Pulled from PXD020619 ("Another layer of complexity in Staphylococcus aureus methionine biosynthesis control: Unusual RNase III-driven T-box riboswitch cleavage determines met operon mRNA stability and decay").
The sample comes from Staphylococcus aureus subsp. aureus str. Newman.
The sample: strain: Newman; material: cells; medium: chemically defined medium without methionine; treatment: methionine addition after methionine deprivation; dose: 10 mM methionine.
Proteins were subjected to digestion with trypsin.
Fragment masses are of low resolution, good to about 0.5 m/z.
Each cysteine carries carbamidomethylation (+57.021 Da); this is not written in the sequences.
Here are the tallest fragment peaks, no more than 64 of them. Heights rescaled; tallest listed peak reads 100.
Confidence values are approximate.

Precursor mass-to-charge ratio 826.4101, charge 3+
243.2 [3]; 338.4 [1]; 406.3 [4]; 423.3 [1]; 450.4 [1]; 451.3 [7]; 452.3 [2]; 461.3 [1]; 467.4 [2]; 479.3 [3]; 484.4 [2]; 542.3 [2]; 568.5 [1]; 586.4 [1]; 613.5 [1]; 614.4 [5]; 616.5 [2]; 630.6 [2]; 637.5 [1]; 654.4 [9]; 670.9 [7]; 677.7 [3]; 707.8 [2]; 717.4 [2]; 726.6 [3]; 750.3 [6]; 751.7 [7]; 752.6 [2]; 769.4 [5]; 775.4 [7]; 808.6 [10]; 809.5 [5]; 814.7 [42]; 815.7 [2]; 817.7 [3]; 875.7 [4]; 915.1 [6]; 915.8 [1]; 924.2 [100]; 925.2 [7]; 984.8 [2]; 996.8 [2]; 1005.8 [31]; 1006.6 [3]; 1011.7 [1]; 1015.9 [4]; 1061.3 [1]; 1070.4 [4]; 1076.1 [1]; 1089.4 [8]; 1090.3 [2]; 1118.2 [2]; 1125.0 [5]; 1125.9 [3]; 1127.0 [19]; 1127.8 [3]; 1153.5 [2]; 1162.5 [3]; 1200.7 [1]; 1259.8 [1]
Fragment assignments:
y11^2	630.6
y16^2	875.7
y17^2 +P	924.2
y18^2 +Y	1005.8
y20^2 +LE	1127.0
y17-H2O^2	915.1
b4-NH3	451.3
b4-NH3 iso1	452.3
Best candidate: QPLEYPSCGSVFQR(+10)PPGHFAGK(+8) - 90%
Mods: a heavy SILAC label on R14 and a heavy SILAC label on K22 | Formula: C99[13C]12H163N25[15N]6O31S | Matched intensity: 46% | Bond coverage: 5 of 21 | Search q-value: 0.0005 | Stretches of unproven order: Q1-P2, L3-E4, S7-V11, F12-K22